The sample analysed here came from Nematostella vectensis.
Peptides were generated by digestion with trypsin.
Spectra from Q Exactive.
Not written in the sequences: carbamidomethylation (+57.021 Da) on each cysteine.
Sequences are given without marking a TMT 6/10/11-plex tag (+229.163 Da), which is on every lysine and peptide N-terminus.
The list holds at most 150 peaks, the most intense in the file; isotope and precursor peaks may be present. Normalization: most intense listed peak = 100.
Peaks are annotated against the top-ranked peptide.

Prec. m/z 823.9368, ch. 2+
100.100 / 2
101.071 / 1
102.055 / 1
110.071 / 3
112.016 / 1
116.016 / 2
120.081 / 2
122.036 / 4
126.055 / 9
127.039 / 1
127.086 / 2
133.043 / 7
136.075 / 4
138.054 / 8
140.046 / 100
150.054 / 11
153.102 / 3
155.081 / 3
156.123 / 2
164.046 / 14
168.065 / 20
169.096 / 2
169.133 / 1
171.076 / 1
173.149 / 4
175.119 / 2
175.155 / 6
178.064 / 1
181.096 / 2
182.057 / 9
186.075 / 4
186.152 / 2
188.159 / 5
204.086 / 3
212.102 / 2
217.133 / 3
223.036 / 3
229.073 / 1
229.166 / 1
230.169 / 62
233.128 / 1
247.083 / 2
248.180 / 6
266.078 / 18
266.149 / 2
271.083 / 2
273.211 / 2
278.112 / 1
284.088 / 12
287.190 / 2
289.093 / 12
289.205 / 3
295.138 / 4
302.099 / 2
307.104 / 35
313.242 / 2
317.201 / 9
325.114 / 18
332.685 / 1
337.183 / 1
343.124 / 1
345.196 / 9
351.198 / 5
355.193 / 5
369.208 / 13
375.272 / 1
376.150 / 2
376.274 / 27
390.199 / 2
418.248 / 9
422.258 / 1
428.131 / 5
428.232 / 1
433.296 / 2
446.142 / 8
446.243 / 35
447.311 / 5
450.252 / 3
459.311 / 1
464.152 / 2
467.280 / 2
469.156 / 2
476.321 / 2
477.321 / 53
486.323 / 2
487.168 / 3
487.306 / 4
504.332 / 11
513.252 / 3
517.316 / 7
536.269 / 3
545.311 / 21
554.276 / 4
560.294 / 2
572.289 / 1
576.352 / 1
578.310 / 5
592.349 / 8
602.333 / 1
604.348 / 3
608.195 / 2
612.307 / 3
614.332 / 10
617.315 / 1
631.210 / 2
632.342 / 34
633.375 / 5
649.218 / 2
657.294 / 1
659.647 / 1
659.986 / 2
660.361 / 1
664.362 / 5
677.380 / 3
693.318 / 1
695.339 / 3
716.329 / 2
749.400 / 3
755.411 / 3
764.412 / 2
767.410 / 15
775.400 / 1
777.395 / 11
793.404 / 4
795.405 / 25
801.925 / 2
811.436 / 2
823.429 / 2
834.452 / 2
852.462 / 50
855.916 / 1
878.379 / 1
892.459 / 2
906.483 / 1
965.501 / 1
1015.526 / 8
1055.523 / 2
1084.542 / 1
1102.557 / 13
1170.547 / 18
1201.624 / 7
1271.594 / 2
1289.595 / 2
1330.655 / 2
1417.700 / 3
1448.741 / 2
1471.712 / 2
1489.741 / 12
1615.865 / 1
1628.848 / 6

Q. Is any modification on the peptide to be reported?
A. No.

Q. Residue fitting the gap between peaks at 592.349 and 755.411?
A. Observed difference: 163.062. Matching residue: tyrosine (Y). Residue mass: 163.063.

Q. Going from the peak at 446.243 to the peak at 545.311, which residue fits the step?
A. For a gap of 99.068, the match is valine (V), with residue mass 99.068.

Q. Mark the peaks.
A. 102.055 = immonium E; 136.075 = immonium Y; 230.169 = intact tag; 289.205 = a1; 317.201 = b1; 376.150 = internal PYD; 376.274 = y1; 418.248 = a2; 428.232 = b2-H2O; 446.243 = b2; 459.311 = y2-H2O; 477.321 = y2; 517.316 = a3; 545.311 = b3; 592.349 = y3; 604.348 = a4; 614.332 = b4-H2O; 632.342 = b4; 755.411 = y4; 767.410 = a5; 777.395 = b5-H2O; 795.405 = b5; 834.452 = y5-H2O; 852.462 = y5; 892.459 = b6; 1015.526 = y6; 1055.523 = b7; 1084.542 = y7-H2O; 1102.557 = y7; 1170.547 = b8; 1201.624 = y8; 1271.594 = b9

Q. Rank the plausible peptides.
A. SEVSYPYDTK
Certainty: very high, 99%
Runners-up: none close

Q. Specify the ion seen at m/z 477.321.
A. Ion y2 is the peak at m/z 477.321: the last 2 residues (TK), charge 1+.

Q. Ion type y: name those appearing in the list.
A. y1, y2, y3, y4, y5, y6, y7 and y8.

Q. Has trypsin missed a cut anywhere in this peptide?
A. No, none.